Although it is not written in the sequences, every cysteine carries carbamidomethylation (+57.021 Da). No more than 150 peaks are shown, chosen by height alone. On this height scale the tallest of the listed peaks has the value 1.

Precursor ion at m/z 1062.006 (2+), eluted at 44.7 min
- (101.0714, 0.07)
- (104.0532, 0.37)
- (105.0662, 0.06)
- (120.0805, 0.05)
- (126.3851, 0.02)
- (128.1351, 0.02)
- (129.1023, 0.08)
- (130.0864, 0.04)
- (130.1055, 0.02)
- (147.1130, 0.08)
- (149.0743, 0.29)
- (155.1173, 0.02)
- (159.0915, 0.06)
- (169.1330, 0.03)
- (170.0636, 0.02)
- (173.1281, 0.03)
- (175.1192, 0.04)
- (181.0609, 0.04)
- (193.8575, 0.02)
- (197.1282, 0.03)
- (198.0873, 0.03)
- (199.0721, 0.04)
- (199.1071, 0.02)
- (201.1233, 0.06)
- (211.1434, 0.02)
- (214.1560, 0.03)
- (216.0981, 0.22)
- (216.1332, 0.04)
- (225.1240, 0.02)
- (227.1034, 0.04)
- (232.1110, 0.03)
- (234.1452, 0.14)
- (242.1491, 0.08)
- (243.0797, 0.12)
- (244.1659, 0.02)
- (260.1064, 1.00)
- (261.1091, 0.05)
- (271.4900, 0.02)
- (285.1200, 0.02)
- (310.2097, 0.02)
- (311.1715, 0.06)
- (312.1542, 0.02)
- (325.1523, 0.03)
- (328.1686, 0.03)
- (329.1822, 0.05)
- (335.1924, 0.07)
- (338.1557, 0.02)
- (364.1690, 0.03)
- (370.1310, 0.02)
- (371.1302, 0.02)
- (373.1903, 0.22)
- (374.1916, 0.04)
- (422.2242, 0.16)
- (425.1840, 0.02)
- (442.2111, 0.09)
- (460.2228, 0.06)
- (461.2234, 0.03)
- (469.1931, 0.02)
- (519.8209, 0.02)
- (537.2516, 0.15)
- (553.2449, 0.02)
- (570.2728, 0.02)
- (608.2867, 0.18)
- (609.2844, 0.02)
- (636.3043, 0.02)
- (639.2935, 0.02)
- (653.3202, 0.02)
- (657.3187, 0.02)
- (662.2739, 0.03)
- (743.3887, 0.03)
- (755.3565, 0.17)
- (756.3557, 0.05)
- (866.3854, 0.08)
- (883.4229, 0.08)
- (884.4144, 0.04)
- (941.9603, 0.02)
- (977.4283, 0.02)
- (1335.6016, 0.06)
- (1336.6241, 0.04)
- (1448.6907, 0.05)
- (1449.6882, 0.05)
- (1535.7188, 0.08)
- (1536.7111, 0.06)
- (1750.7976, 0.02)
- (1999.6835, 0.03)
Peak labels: y1 147.11 | y2 234.15 | y3 335.19 | y4 422.22 | y5 537.25 | y6 608.29 | y7 755.36 | y8 883.42 | y12 1335.60 | y13 1448.69 | y14 1535.72 | b2 260.11 | b3 373.19 | b4 460.22 | y1-H2O 129.10 | y1-NH3 130.09 | y2-H2O 216.13 | y8-NH3 866.39 | b2-NH3 243.08 | b4-H2O 442.21 | b5-H2O 570.27 | a2 232.11 | int(LS-CO) 173.13 | int(SQ-H2O) 198.09 | int(LS) 201.12 | int(QL-CO) 214.16 | int(SQ) 216.10 | int(QL) 242.15 | int(QLS-H2O) 311.17 | int(LD[Dehydrated]N) 325.15 | int(QLS) 329.18 | immonium Q 101.07 | immonium M 104.05 | immonium F 120.08 | y1-H2O+i 130.11 | b2+i 261.11 | b3+i 374.19 | b4+i 461.22 | y6+i 609.28 | y7+i 756.36 | y13+i 1449.69 | y14+i 1536.71
Sequences that fit:
#1 MQLSQSLD[Dehydrated]NLQQFADSTSK, 70%
#2 MQLS[Dehydrated]QSLDNLQQFADSTSK, 10%
#3 MQLSQS[Dehydrated]LDNLQQFADSTSK, 5%
#4 another sequence or form, 15%
The doubt is over which residue is modified.
Precursor neutral mass: 2121.997 Da

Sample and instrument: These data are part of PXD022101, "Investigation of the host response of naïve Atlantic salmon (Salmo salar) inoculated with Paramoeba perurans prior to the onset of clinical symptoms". This one is from Salmo salar. The sample: material: blood serum. Proteins were cut into peptides with trypsin. Fragment spectra were generated by HCD and measured on Q Exactive.